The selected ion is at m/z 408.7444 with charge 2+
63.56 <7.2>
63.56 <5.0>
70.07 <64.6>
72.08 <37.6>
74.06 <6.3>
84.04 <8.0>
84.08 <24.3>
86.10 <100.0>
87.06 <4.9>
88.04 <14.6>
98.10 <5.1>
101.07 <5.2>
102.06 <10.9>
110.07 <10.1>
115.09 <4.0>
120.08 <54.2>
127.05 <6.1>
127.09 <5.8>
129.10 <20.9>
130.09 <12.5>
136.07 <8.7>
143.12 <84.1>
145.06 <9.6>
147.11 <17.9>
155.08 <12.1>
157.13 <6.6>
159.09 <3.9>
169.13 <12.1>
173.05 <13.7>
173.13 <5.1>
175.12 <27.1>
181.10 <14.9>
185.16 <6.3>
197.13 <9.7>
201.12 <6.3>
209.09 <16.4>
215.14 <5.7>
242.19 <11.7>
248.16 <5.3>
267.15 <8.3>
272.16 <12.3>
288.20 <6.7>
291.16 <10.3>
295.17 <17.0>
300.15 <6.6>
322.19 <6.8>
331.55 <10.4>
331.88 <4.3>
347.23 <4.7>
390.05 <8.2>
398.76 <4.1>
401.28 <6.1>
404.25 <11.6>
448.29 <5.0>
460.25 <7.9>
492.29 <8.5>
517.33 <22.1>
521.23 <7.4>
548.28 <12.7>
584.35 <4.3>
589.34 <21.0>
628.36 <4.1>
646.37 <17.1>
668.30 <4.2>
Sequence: (cam)-LELLGSK (75%); none of these (25%)
Observed mass: 815.474 Da
Ions assigned:
mz,ion
147.11,y1
291.16,y3
404.25,y4
517.33,y5
646.37,y6
300.15,b2
129.10,y1-H2O
130.09,y1-NH3
628.36,y6-H2O
143.12,a1
272.16,a2
84.04,imm(E-H2O)
84.08,imm(K-NH3)
86.10,imm(L/I)
102.06,imm(E)

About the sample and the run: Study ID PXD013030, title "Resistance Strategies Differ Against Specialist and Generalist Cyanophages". Experimental condition: organism: Synechococcus; treatment: cyanophage infection. Digest: trypsin. Run on Q Exactive, fragmented with HCD.